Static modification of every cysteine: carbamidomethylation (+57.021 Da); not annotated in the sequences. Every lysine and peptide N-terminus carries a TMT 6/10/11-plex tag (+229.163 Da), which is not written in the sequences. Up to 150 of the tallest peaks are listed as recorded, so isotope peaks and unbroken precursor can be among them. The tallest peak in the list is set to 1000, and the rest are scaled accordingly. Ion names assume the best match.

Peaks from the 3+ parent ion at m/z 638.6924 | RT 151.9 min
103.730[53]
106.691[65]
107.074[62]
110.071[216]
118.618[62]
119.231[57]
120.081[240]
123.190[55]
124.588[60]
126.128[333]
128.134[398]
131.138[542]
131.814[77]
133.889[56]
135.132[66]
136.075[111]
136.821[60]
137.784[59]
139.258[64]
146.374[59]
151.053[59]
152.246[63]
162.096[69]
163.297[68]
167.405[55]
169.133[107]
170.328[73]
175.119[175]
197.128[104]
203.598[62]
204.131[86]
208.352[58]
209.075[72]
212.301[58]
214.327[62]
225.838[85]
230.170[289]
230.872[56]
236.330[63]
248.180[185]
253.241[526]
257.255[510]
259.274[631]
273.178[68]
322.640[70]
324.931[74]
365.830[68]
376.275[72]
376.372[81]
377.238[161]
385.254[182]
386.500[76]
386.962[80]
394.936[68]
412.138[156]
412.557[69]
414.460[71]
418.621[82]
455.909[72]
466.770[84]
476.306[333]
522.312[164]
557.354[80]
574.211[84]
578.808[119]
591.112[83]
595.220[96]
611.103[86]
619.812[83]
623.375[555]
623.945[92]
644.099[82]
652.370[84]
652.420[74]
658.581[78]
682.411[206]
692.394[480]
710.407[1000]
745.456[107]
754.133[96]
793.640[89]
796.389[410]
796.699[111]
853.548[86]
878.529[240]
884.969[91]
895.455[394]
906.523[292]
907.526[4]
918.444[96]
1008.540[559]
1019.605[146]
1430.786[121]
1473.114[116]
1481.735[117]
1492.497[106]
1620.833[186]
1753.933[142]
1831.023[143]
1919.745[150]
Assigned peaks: 175.119 [y1] | 385.254 [y3] | 522.312 [y4] | 796.389 [y6] | 895.455 [y7] | 1008.540 [y8] | 377.238 [b1] | 476.306 [b2] | 623.375 [b3] | 710.407 [b4] | 906.523 [b6] | 1019.605 [b7] | 692.394 [b4-H2O] | 682.411 [a4] | 878.529 [a6] | 412.138 [internal-CNH] | 110.071 [imm. H] | 120.081 [imm. F] | 230.170 [cleaved tag] | 126.128 [reporter ion] | 128.134 [reporter ion] | 131.138 [reporter ion] | 907.526 [b6 isotope]
Putative peptide: FVFSPVLVCNHPLR, firm
Modified residues: only the fixed ones; Chemical formula: C87[13C]4H141N22[15N]O20S; Calculated mass: 1913.0548 Da; Precursor mass error: +0.3 ppm; Share of listed intensity explained: 49%; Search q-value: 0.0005; Protein match: ADP-dependent glucokinase (MGAL_10B023271, A0A8B6C5E6); Location: 442-455

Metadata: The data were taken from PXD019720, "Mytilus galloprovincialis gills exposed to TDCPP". The biological material was derived from Mytilus galloprovincialis. Sample details: run type: fraction series; material: gills; mixed conditions: control, solvent control (acetone) and TDCPP 10 µg/L at 7 and 28 days; extract: high pH reversed-phase peptide fraction; fraction: fraction 8. Protease: trypsin. MS/MS acquired on LTQ Orbitrap Elite.